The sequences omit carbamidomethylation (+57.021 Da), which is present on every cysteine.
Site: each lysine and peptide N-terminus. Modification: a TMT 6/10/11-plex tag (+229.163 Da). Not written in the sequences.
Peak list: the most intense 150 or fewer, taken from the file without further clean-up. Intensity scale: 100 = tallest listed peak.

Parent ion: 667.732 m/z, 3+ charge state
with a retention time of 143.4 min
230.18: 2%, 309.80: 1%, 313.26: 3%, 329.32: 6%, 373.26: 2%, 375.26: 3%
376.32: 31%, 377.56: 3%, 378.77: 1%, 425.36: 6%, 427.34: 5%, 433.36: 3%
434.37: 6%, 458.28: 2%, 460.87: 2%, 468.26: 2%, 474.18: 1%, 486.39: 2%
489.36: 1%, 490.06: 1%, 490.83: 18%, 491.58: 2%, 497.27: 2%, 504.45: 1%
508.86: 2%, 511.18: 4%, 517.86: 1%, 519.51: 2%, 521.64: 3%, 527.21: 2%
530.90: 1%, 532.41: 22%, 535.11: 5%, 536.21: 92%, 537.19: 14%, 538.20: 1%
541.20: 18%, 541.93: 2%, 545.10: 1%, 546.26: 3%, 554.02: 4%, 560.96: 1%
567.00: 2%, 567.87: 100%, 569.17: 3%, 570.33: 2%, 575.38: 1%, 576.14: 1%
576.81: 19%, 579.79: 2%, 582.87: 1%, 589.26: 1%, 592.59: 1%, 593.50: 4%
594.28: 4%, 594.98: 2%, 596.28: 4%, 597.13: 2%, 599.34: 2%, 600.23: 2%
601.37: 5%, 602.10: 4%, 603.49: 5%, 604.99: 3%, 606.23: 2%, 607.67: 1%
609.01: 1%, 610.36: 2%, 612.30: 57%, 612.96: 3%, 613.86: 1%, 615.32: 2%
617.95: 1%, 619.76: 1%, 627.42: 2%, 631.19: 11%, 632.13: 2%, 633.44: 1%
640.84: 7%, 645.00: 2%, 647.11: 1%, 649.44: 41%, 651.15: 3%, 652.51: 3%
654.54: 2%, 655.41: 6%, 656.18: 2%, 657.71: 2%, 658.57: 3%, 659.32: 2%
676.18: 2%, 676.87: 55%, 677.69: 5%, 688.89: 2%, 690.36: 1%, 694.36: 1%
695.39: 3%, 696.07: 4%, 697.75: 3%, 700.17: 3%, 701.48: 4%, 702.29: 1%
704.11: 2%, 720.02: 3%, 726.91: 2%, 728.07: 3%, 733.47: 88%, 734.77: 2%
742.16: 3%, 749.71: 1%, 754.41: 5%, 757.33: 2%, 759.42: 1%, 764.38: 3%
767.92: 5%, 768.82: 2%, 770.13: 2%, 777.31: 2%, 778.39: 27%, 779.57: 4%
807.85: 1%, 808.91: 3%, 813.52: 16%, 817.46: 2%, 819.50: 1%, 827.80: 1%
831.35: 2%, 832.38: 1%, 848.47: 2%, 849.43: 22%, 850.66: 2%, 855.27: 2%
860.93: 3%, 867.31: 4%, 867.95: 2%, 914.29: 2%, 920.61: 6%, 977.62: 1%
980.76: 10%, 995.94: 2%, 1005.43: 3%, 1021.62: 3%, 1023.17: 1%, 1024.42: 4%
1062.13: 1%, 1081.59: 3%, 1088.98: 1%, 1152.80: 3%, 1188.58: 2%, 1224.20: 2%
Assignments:
- 376.32: y1 +K
- 536.21: y2 +C
- 649.44: y3 +L
- 778.39: y4 +Q(+0.98)
- 849.43: y5 +A
- 920.61: y6 +A
- 1021.62: y7 +T
- 567.87: y8(2+) +L
- 329.32: b1 +V
- 497.27: b3 +PA
- 596.28: b4 +V
- 754.41: b6 +GT
- 980.76: b8 +LL
- 490.83: b8(2+)
- 1081.59: b9 +T
- 541.20: b9(2+)
- 1152.80: b10 +A
- 576.81: b10(2+)
- 612.30: b11(2+) +A
- 676.87: b12(2+) +Q(+0.98)
- 733.47: b13(2+) +L
- 813.52: b14(2+) +C
- 532.41: b9-18(2+)
- 537.19: y2 iso1
- 597.13: b4 iso1
- 779.57: y4 iso1
Likeliest peptide: VPAVGTLLTAAQ(+0.98)LCK (prob. 99%)
Modified residues: deamidation on Q12
Theoretical neutral mass: 2000.1746 Da
Matched intensity: 69%
Backbone bonds with an ion: 12 of 14
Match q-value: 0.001

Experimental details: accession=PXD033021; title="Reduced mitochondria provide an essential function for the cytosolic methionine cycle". Source organism: Paratrimastix pyriformis. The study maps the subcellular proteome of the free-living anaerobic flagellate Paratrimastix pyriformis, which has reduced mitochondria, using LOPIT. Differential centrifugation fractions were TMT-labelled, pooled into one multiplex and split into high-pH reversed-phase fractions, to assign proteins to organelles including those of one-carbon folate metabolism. Experimental condition: material: cells; tmt channels: differential centrifugation subcellular fractions (LOPIT). Cleaved with trypsin. Acquisition: CID on Orbitrap Fusion. Expect fragment mass errors of up to 0.5 m/z.